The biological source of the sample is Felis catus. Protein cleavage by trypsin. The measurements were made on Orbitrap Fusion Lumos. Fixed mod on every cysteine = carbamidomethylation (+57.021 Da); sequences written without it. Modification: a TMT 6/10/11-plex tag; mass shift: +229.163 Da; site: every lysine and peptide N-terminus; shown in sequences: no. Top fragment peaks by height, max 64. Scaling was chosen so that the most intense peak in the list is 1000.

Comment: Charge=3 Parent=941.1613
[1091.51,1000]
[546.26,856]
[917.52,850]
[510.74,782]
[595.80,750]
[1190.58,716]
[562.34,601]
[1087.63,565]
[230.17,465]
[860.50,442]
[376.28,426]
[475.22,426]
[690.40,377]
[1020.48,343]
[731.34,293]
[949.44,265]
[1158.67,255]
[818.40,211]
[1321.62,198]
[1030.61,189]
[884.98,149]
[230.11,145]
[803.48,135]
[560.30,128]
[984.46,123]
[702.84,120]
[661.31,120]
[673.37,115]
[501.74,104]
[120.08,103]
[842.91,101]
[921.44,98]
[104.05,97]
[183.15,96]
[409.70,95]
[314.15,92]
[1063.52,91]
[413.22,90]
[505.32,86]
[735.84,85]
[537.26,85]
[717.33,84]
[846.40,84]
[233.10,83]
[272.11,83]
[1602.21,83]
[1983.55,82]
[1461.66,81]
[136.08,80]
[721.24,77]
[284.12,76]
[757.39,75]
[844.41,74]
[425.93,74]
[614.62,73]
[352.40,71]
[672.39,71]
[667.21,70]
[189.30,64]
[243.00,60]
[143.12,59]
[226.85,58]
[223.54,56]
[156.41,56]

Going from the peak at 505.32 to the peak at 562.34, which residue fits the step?
The difference is 57.02, which corresponds to glycine (G), residue mass 57.02.

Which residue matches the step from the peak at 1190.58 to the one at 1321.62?
For a gap of 131.04, the match is methionine (M), with residue mass 131.04.

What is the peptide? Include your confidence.
SGWGSGGMAAVMTGALAGIGGIQGEK (99%)

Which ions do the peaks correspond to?
ion	m/z
immonium M	104.05
internal-TGA	230.11
whole tag	230.17
internal-MT	233.10
y_1+	376.28
y_2+	505.32
b_3+	560.30
y_3+	562.34
y_4-H2O+	672.39
y_4-NH3+	673.37
y_4+	690.40
y_5+	803.48
b_7+	818.40
y_6+	860.50
y_7+	917.52
a_8+	921.44
b_8+	949.44
b_9+	1020.48
y_8+	1030.61
a_10+	1063.52
y_9+	1087.63
b_10+	1091.51
y_10+	1158.67
b_11+	1190.58
b_12+	1321.62

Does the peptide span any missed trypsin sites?
The peptide contains none.

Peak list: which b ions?
b3, b7, b8, b9, b10, b11 and b12.

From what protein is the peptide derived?
IF rod domain-containing protein (KRT18, A0ABI8AM73), residues 56 to 81.